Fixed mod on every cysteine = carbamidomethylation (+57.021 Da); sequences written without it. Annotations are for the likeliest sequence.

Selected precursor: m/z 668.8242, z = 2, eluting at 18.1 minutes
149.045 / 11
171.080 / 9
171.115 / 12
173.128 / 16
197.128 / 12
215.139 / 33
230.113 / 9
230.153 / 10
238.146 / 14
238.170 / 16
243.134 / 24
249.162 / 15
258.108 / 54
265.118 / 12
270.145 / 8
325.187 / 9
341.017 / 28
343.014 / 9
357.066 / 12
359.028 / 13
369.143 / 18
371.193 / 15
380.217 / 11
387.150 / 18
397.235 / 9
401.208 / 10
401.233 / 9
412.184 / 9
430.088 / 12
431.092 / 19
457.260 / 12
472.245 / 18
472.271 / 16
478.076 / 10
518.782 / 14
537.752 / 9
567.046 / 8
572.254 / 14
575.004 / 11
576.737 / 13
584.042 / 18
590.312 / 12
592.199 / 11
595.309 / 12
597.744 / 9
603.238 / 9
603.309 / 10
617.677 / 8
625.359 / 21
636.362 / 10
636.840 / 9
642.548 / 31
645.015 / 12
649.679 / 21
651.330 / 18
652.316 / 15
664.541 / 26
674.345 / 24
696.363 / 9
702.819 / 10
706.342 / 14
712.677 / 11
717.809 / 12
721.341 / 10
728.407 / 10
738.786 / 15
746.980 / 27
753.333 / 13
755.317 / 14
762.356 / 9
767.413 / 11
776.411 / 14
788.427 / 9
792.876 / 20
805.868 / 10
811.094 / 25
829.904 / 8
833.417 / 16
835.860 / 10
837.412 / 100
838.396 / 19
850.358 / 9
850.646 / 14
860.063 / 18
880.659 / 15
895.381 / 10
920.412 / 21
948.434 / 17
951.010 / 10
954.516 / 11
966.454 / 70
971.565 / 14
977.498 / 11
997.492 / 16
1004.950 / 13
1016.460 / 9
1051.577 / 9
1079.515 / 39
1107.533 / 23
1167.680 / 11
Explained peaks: y2+ +SK[+4.0251] = 238.170 | y3+ +Y = 401.233 | y4+ +A = 472.271 | y5+ +M = 603.309 | y6+ +A = 674.345 | y7+ +Y = 837.412 | y8+ +E = 966.454 | b3+ +GAE = 258.108 | b4+ +I = 371.193 | y8-H2O+ = 948.434 | a3+ = 230.113
Top hit: GAEIEYAMAYSK[+4.0251] (prob. 0.99)
Elemental formula: C59H85[2H]4N13O20S | Calculated monoisotopic mass: 1335.6319 Da | Precursor mass error: +1.5 ppm | Protein match: Myeloid-derived growth factor (MYDGF, Q969H8) | Residues: 114-125 | Neutral mass: 1335.634 Da

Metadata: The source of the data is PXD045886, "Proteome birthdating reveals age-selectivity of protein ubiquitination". Source organism: Homo sapiens. The study develops proteome birthdating, which barcodes proteins by their time of synthesis with NeuCode isotopic lysine labels, to measure turnover and the age distribution of ubiquitinated proteins in human cells. These two runs are vehicle (DMSO) treated replicates. enzyme=trypsin. Instrument: Orbitrap Fusion Lumos, HCD.